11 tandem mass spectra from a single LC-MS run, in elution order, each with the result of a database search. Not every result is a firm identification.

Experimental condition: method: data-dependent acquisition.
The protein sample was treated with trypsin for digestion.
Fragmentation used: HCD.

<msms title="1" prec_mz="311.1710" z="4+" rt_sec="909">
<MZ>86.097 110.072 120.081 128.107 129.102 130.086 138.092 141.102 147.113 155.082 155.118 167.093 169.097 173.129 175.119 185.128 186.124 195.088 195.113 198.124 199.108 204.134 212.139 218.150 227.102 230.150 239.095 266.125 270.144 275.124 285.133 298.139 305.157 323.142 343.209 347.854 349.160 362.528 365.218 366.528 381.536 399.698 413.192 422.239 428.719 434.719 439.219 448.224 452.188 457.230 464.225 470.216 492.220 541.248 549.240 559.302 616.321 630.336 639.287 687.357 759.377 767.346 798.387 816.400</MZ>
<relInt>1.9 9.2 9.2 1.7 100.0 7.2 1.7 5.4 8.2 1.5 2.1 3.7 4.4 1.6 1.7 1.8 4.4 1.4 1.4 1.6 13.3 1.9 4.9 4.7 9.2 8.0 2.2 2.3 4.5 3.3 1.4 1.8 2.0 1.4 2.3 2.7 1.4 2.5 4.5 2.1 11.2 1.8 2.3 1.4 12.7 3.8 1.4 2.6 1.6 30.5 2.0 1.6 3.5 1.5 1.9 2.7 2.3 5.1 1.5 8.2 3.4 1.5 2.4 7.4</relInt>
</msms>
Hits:
* VTKPEAGH(cam)FAK, 65%
Peak identities:
mz,ion
147.113,y1
218.150,y2
365.218,y3
559.302,y4
616.321,y5
687.357,y6
816.400,y7
457.230,y8++
305.157,y8+++
347.854,y9+++
381.536,y10+++
129.102,y1-H2O
130.086,y1-NH3
798.387,y7-H2O
399.698,y7-H2O++
448.224,y8-H2O++
173.129,a2
298.139,internal-PEA
413.192,internal-H(cam)FA
452.188,internal-EAGH(cam)
470.216,internal-AGH(cam)F
549.240,internal-PEAGH(cam)
110.072,imm. H
120.081,imm. F

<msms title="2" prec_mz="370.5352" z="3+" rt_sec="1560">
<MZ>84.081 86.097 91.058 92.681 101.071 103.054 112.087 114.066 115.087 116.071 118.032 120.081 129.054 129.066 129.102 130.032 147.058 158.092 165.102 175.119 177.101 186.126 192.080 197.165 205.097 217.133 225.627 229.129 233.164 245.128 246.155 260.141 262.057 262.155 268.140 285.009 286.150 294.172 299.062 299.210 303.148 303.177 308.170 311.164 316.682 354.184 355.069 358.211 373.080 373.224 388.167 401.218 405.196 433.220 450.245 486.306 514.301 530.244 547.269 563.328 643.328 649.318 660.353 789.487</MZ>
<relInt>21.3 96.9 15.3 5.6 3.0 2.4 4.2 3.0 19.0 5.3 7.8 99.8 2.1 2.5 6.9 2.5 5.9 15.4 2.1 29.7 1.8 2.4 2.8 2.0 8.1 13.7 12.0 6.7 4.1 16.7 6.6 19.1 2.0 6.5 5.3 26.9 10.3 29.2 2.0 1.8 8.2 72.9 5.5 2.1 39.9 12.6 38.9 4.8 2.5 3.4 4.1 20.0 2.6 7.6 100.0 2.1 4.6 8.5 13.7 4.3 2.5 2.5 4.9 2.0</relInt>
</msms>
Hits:
* (carb)-MKPFIFGAR, 70%
* MK(carb)PFIFGAR, 10%
The peaks do not settle the modification site.
Peak identities, assuming the first:
mz,ion
175.119,y1
246.155,y2
303.177,y3
450.245,y4
225.627,y4++
563.328,y5
303.148,b2
547.269,b4
660.353,b5
158.092,y1-NH3
229.129,y2-NH3
286.150,y3-NH3
433.220,y4-NH3
530.244,b4-NH3
643.328,b5-NH3
147.058,a1
101.071,internal-GA-CO
129.066,internal-GA
177.101,internal-FG-CO
205.097,internal-FG
217.133,internal-PF-CO
245.128,internal-PF
358.211,internal-PFI
373.224,internal-KPF
486.306,internal-KPFI
84.081,imm. K-NH3
86.097,imm. L/I
112.087,imm. R-NH3
120.081,imm. F

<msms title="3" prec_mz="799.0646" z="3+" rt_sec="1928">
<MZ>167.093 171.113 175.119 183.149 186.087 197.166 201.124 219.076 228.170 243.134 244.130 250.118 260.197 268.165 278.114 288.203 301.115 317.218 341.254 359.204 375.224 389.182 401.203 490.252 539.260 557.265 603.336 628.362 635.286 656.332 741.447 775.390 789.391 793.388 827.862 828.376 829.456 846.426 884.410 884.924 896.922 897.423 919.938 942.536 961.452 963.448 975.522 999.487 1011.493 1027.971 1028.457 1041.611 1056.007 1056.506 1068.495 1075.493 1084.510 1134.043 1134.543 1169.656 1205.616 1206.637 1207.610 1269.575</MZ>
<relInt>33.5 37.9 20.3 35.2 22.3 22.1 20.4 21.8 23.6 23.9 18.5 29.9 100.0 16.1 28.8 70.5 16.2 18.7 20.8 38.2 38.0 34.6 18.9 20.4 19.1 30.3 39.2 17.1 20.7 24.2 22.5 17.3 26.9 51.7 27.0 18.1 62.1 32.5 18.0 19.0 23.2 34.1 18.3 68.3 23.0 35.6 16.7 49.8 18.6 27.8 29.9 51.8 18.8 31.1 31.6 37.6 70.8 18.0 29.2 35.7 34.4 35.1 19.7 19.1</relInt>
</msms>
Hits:
* KVLESAIANAEH(cam)NDGADIDDLK, 75%
Peak identities:
mz,ion
260.197,y2
375.224,y3
490.252,y4
603.336,y5
789.391,y7
846.426,y8
961.452,y9
1075.493,y10
1269.575,y11
635.286,y11++
827.862,y15++
884.410,y16++
919.938,y17++
963.448,y18++
1027.971,y19++
1084.510,y20++
1134.043,y21++
228.170,b2
341.254,b3
628.362,b6
741.447,b7
775.390,b14++
896.922,b17++
1068.495,b20++
793.388,precursor-NH3+++
401.203,internal-LESA
897.423,b17++ M+1
1134.543,y21++ M+1

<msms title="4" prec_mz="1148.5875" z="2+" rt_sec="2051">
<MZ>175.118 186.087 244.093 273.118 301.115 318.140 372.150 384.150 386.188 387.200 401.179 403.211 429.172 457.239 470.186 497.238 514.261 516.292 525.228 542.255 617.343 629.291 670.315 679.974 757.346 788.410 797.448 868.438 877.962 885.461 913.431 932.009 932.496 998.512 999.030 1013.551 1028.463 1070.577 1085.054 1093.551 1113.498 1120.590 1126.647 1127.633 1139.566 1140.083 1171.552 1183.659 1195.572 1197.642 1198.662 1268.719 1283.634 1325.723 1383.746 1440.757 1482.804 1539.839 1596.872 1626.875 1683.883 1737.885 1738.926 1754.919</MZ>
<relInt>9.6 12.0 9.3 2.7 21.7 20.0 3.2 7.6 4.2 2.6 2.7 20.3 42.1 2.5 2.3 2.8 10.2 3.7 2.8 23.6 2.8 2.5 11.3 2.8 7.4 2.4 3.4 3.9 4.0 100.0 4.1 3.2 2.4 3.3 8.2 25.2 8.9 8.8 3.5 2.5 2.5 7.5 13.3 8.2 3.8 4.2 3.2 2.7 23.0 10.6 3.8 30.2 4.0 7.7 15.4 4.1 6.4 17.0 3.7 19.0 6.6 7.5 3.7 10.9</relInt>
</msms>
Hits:
* (cam)-AGDQIQSGVDAAIKPGNTLPMR, 75%
Peak identities:
mz,ion
175.118,y1
403.211,y3
516.292,y4
617.343,y5
788.410,y7
885.461,y8
1013.551,y9
1126.647,y10
1268.719,y12
1383.746,y13
1482.804,y14
1539.839,y15
1626.875,y16
1754.919,y17
877.962,y17++
186.087,b2
301.115,b3
429.172,b4
542.255,b5
670.315,b6
757.346,b7
913.431,b9
1028.463,b10
1283.634,b13
386.188,y3-NH3
868.438,y8-NH3
1737.885,y17-NH3
525.228,b5-NH3
273.118,a3
401.179,a4
514.261,a5
1139.566,precursor-H2O++
1140.083,precursor-NH3++
244.093,internal-DQ
457.239,internal-QIQS

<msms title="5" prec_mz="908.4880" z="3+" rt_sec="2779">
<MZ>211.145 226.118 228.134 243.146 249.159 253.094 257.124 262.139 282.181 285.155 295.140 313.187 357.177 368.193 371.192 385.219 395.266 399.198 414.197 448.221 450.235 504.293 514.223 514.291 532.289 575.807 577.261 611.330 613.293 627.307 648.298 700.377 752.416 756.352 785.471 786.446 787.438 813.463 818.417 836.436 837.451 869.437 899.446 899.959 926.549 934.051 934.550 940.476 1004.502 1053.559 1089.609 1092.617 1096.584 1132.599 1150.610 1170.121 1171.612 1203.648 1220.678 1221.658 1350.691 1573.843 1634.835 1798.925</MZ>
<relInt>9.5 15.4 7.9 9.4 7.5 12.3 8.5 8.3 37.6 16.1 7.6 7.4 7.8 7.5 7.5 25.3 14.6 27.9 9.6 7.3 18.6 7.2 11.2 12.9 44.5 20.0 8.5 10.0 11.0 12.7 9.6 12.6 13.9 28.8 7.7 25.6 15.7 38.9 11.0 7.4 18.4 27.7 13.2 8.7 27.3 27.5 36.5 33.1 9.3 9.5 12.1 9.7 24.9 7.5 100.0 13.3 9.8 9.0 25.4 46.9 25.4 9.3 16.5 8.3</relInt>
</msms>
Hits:
* AANKFPAIIYGGK(ac)EAPLAIELDHDK, 90%
Monoisotopic mass: 2722.4330 Da
Order not shown by the fragments: A1-N3, P6-A7, D24-K25
Peak identities:
mz,ion
262.139,y2
399.198,y3
514.223,y4
627.307,y5
756.352,y6
869.437,y7
940.476,y8
1053.559,y9
1150.610,y10
575.807,y10++
1221.658,y11
611.330,y11++
1350.691,y12
1634.835,y15
899.446,y16++
1096.584,y20++
1170.121,y21++
257.124,b3
385.219,b4
532.289,b5
700.377,b7
813.463,b8
926.549,b9
1089.609,b10
1203.648,b12
1573.843,b15
1132.599,y10-H2O
368.193,b4-NH3
504.293,a5
785.471,a8
211.145,internal-PL
228.134,internal-GK(ac)
243.146,internal-NK
253.094,internal-DH
282.181,internal-PAI
285.155,internal-GGK(ac)
357.177,internal-GK(ac)E
371.192,internal-K(ac)EA
395.266,internal-PAII
414.197,internal-GGK(ac)E
448.221,internal-YGGK(ac)

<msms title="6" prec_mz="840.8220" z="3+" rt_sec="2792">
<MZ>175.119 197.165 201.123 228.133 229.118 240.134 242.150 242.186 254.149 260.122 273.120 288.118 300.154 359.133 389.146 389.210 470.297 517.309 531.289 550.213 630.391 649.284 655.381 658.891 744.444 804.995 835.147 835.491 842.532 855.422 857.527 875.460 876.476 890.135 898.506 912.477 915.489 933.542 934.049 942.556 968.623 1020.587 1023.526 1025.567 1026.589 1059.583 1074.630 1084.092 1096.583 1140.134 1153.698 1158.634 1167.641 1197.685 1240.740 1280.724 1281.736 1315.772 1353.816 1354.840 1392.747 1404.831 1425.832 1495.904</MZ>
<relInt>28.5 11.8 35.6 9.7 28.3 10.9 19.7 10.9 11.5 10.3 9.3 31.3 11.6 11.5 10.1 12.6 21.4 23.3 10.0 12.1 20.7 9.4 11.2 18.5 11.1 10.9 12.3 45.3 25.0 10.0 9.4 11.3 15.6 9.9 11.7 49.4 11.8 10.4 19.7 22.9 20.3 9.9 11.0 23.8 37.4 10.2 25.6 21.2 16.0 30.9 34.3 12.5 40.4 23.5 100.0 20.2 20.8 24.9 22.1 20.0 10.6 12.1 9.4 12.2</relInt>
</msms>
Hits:
* KLLDNAAADLAAISGQKPLITK(ac)AR, 90%
Monoisotopic mass: 2519.4435 Da
Order not shown by the fragments: K1-L2, L3-D4, N5-A6, A7-D9, G15-Q16, K17-L19, T21-A23
Peak identities:
mz,ion
175.119,y1
517.309,y4
630.391,y5
968.623,y8
1153.698,y10
1240.740,y11
1353.816,y12
1495.904,y14
804.995,y15++
933.542,y18++
1140.134,y22++
242.186,b2
470.297,b4
655.381,b6
912.477,b9
1025.567,b10
1096.583,b11
1167.641,b12
1280.724,b13
835.147,precursor-NH3+++
201.123,internal-IS
229.118,internal-LD
242.150,internal-K(ac)A
273.120,internal-SGQ
300.154,internal-ADL
934.049,y18++ M+1
1281.736,b13 M+1

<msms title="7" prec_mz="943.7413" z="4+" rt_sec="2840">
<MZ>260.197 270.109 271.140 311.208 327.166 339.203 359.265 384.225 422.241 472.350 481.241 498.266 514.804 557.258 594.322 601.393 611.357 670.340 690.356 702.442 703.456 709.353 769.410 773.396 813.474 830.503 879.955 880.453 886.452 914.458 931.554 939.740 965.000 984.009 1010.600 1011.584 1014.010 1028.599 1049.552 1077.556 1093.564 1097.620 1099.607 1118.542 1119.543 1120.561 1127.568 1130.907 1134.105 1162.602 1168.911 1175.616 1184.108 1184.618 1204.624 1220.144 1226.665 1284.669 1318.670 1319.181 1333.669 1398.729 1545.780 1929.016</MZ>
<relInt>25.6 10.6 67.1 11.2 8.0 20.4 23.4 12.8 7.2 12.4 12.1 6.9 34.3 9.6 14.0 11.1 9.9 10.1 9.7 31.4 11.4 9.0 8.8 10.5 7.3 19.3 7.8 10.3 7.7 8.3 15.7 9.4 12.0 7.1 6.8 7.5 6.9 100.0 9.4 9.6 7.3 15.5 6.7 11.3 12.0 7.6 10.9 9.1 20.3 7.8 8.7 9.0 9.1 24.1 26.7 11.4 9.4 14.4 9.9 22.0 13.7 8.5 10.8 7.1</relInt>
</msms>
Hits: no peptide assigned

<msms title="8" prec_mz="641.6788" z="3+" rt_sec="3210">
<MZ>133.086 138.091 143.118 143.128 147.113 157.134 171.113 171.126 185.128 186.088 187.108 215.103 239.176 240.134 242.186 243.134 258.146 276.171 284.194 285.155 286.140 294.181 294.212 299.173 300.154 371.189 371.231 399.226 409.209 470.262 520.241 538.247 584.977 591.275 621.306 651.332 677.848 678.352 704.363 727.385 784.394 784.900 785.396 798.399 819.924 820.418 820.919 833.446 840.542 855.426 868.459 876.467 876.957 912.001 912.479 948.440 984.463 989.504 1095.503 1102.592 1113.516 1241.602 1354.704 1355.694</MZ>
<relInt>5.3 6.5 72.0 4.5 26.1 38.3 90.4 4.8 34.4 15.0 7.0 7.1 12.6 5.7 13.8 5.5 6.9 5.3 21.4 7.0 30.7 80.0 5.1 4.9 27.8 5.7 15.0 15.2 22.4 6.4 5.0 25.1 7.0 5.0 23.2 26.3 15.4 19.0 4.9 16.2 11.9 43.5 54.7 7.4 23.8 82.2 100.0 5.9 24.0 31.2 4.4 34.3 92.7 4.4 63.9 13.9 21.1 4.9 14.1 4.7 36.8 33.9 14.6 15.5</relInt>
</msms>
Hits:
* VAIAN(deam)VLKEEGFIEDFK, 90%
Monoisotopic mass: 1922.0037 Da
Order not shown by the fragments: none
Peak identities:
mz,ion
147.113,y1
294.181,y2
409.209,y3
538.247,y4
651.332,y5
798.399,y6
855.426,y7
984.463,y8
1113.516,y9
1241.602,y10
621.306,y10++
1354.704,y11
677.848,y11++
727.385,y12++
784.900,y13++
820.418,y14++
876.957,y15++
584.977,y15+++
912.479,y16++
171.113,b2
284.194,b3
470.262,b5
276.171,y2-H2O
520.241,y4-H2O
1095.503,y9-H2O
868.459,y15-NH3++
143.118,a2
157.134,internal-AI-CO
185.128,internal-AI
187.108,internal-N(deam)V-CO
215.103,internal-N(deam)V
240.134,internal-KE-H2O
242.186,internal-LK
243.134,internal-IE
258.146,internal-KE
286.140,internal-AN(deam)V
300.154,internal-IAN(deam)
371.189,internal-AIAN(deam)
371.231,internal-LKE
399.226,internal-IAN(deam)V
678.352,y11++ M+1
785.396,y13++ M+1
820.919,y14++ M+1

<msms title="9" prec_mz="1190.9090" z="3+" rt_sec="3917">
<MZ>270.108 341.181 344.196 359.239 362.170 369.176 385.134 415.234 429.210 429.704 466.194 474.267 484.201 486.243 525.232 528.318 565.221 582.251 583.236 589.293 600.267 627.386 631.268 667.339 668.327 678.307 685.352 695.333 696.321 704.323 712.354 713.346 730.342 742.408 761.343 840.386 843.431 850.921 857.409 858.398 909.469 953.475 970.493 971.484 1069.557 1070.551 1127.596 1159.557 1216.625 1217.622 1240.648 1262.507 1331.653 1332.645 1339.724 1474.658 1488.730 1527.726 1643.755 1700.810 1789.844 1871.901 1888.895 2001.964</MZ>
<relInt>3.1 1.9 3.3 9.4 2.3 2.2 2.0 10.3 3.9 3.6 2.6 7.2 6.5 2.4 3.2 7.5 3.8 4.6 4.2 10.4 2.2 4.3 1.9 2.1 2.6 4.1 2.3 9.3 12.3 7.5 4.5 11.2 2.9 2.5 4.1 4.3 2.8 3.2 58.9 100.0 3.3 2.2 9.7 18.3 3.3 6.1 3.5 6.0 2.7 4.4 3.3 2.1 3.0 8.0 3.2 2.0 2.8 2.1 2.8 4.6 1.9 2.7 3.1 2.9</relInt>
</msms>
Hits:
* EAN(deam)NLGIPVFAIVDTNSDPDGVDFVIPGNDDAIR, 35%
* EANN(deam)LGIPVFAIVDTNSDPDGVDFVIPGNDDAIR, 30%
* EANNLGIPVFAIVDTNSDPDGVDFVIPGN(deam)DDAIR, 20%
The peaks do not settle the modification site.
Peak identities, assuming the first:
mz,ion
359.239,y3
474.267,y4
589.293,y5
857.409,y8
429.210,y8++
970.493,y9
1069.557,y10
1216.625,y11
1331.653,y12
600.267,b6
713.346,b7
909.469,b9
1240.648,b12
1339.724,b13
1871.901,b18
840.386,y8-NH3
953.475,y9-NH3
525.232,b5-H2O
582.251,b6-H2O
583.236,b6-NH3
695.333,b7-H2O
696.321,b7-NH3
685.352,a7
270.108,internal-PDG
344.196,internal-PVF
362.170,internal-VDF
369.176,internal-PDGV
385.134,internal-DPDG
415.234,internal-PVFA
484.201,internal-PDGVD
528.318,internal-PVFAI
627.386,internal-PVFAIV
631.268,internal-PDGVDF

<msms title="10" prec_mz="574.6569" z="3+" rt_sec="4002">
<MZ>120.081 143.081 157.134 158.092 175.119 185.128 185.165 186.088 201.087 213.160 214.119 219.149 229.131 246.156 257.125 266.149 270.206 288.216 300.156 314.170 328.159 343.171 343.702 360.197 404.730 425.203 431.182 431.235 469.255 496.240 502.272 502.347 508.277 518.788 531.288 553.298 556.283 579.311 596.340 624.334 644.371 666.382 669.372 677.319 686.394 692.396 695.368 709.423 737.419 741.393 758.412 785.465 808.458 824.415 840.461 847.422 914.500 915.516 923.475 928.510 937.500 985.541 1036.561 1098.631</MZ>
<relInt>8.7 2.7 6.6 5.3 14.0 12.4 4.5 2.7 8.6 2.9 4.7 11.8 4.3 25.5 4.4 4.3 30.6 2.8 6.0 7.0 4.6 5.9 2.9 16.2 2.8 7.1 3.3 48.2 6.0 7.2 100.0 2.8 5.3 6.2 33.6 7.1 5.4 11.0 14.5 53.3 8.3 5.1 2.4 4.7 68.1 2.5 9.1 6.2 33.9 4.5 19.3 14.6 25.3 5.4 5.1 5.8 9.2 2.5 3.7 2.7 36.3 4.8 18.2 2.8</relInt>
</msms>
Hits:
* AELE(-h2o)AKLAEVLAAANAR, 90%
Monoisotopic mass: 1720.9472 Da
Order not shown by the fragments: A1-E2, L11-A12
Peak identities:
mz,ion
175.119,y1
246.156,y2
360.197,y3
431.235,y4
502.272,y5
686.394,y7
343.702,y7++
785.465,y8
914.500,y9
985.541,y10
1098.631,y11
201.087,b2
314.170,b3
425.203,b4
496.240,b5
624.334,b6
737.419,b7
808.458,b8
404.730,b8++
937.500,b9
469.255,b9++
1036.561,b10
518.788,b10++
158.092,y1-NH3
229.131,y2-NH3
343.171,y3-NH3
556.283,y6-NH3
669.372,y7-NH3
596.340,a6
709.423,a7
143.081,internal-AA
157.134,internal-LA-CO
185.128,internal-LA
185.165,internal-VL-CO
186.088,internal-AN
213.160,internal-VL
214.119,internal-AAA
257.125,internal-AAN
300.156,internal-AEV
328.159,internal-AAAN

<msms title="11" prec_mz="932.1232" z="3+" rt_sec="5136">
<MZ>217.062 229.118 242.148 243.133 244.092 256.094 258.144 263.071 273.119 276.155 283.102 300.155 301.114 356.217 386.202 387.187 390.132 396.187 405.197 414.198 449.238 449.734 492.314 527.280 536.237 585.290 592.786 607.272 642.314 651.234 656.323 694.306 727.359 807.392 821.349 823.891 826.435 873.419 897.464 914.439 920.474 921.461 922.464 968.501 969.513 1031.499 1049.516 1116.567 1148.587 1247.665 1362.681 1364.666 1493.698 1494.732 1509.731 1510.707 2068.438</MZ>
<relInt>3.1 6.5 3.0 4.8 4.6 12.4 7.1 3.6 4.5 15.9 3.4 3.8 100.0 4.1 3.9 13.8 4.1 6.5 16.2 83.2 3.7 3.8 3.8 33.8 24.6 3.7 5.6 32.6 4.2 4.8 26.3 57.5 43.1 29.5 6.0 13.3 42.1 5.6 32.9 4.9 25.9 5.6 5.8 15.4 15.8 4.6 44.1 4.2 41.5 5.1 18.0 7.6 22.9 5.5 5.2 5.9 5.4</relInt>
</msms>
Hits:
* (cam)-DQIIEAVAAM(ox)SVMDVVELISAMEEK, 45%
* (cam)-DQIIEAVAAMSVM(ox)DVVELISAMEEK, 25%
The peaks do not settle the modification site.
Peak identities, assuming the first:
mz,ion
276.155,y2
405.197,y3
536.237,y4
607.272,y5
694.306,y6
807.392,y7
920.474,y8
1049.516,y9
1148.587,y10
1247.665,y11
1362.681,y12
301.114,b2
414.198,b3
527.280,b4
656.323,b5
727.359,b6
826.435,b7
897.464,b8
968.501,b9
258.144,y2-H2O
387.187,y3-H2O
1031.499,y9-H2O
283.102,b2-H2O
396.187,b3-H2O
273.119,a2
386.202,a3
229.118,internal-VE
242.148,internal-QI
243.133,internal-IE
300.155,internal-EAV
356.217,internal-IIE
390.132,internal-MEE
969.513,b9 M+1